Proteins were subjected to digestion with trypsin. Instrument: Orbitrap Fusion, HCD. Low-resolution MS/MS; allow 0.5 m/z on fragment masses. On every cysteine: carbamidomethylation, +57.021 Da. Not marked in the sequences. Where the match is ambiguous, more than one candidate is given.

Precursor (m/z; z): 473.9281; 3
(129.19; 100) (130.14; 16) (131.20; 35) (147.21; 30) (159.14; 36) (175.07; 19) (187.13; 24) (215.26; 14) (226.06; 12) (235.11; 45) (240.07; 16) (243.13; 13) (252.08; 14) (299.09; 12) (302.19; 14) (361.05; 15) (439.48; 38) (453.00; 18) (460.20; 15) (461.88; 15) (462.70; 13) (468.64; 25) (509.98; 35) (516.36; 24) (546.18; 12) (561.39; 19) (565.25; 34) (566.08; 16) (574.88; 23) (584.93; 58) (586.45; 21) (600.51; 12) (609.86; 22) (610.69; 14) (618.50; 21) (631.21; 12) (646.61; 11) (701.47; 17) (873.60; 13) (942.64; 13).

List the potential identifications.
GTIEKSDAGTVTIK 99%

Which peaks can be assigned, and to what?
147.21 y(1)+ | 561.39 y(5)+ | 618.50 y(6)+ | 574.88 y(11)++ | 159.14 b(2)+ | 129.19 y(1)-H2O+ | 600.51 y(6)-H2O+ | 131.20 a(2)+

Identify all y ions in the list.
y1, y5, y6 and y11.

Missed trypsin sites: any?
Yes, 1; the enzyme did not cut after K5.

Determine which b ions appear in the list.
b2.

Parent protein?
Metal ABC transporter permease (BK022_21335, A0A1S1P1U2), residues 31 to 44; it is shared, with other genes numbering 1.